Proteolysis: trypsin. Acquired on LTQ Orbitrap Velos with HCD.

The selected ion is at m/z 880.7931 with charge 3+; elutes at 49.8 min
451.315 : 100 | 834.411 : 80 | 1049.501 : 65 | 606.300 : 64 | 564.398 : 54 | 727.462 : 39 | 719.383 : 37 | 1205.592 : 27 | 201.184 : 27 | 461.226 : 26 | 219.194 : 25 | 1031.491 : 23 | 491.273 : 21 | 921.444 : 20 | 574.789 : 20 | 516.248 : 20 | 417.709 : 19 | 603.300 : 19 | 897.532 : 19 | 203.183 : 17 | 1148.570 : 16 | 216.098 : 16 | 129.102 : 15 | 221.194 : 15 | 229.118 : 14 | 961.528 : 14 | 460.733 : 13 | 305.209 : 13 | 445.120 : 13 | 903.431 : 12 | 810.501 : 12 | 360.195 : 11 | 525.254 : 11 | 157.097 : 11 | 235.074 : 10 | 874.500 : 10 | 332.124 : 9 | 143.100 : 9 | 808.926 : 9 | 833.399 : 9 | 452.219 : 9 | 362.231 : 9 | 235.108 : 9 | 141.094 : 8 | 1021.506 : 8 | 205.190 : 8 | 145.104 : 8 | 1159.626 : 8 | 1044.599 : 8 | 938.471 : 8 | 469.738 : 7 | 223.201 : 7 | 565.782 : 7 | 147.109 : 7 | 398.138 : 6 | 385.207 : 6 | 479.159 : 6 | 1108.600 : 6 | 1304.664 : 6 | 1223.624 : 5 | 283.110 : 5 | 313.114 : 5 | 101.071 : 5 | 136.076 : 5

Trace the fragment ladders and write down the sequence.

Precursor record: m/z 880.7931 | charge 3+ | neutral mass 2639.357 Da.

y ions: C-terminus first, starting mass water plus a proton (19.018):
y1 451.315: +432.297 = K(+304.21)
y2 564.398: +113.083 = L/I
y3 727.462: +163.064 = Y
y4 874.500: +147.038 = M(+15.99)
y5 961.528: +87.028 = S
y6 1108.600: +147.072 = F
y7 1223.624: +115.024 = D
How far from the last y ion to MH+? 1416.74 = a gap (residues unknown)

Reading the b ions from the N-terminus, with a proton (1.007) as the start:
b1 362.231: +361.224 = G with the terminal +304.21
b2 491.273: +129.042 = E
b3 606.300: +115.027 = D
b4 719.383: +113.083 = L/I
b5 834.411: +115.028 = D
b6 921.444: +87.033 = S
b7 1049.501: +128.057 = Q
b8 1148.570: +99.069 = V
b9 1205.592: +57.022 = G
b10 1304.664: +99.072 = V

Across the two ladders, b 1304.664 to the complement of y 1223.624: 113.08 = L/I

Record: peptide [iTRAQ8plex]-GEDLDSQVGVIDFSM[Oxidation]YLK[iTRAQ8plex], matched; mass 2639.361 Da, calculated. Caveat: nothing in these steps tells L from I.

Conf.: 99%
Annotated peaks:
* 101.07 = Q immonium
* 129.10 = internal-VG-CO
* 136.08 = Y immonium
* 157.10 = internal-VG
* 216.10 = internal-SQ
* 229.12 = internal-DL
* 235.07 = internal-SM[Oxidation]
* 235.11 = internal-FS
* 305.21 = whole tag
* 362.23 = b1
* 385.21 = internal-GVID
* 398.14 = internal-SM[Oxidation]Y
* 451.32 = y1
* 491.27 = b2
* 564.40 = y2
* 606.30 = b3
* 719.38 = b4
* 727.46 = y3
* 810.50 = y4-CH4SO
* 834.41 = b5
* 874.50 = y4
* 897.53 = y5-CH4SO
* 903.43 = b6-H2O
* 921.44 = b6
* 961.53 = y5
* 1021.51 = a7
* 1031.49 = b7-H2O
* 1044.60 = y6-CH4SO
* 1049.50 = b7
* 1108.60 = y6
* 1148.57 = b8
* 1159.63 = y7-CH4SO
* 1205.59 = b9
* 1223.62 = y7
* 1304.66 = b10